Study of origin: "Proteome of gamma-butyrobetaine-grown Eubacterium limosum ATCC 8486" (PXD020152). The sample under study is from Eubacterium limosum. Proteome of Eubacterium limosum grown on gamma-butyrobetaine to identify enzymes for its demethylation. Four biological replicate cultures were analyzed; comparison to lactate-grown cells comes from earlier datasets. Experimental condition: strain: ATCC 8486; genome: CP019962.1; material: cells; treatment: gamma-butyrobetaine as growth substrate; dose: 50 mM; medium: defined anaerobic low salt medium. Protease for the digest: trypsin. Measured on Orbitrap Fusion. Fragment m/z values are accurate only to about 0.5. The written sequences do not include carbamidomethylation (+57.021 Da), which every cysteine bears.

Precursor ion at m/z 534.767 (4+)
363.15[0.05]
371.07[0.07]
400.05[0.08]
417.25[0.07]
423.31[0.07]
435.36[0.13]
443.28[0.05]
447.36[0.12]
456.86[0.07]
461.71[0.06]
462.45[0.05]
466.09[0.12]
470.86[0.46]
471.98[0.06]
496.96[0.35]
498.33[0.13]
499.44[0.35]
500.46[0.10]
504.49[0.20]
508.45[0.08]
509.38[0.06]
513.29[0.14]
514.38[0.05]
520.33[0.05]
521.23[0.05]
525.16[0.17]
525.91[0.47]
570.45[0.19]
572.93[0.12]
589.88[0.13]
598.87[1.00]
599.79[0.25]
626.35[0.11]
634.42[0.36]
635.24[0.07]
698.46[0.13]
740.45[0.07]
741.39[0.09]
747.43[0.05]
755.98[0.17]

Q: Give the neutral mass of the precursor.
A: First m/z − 1.00728, then × 4: 2135.039 Da.

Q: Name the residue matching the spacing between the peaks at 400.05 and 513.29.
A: Peak-to-peak difference 113.24; matches leucine or isoleucine (L/I), residue mass 113.08.

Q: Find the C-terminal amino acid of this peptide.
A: Arginine, symbol R.

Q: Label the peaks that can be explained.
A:
363.15,y3
447.36,y8++
496.96,y9++
570.45,y10++
598.87,y11++
634.42,y12++
698.46,y13++
466.09,y13+++
755.98,y14++
504.49,y14+++
400.05,b4
513.29,b5
626.35,b6
741.39,b7
435.36,b8++
470.86,b9++
499.44,b10++
572.93,b11++
514.38,b5 isotope

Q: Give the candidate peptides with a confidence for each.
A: KAAELLDQAGFVDKDGDGMR 99%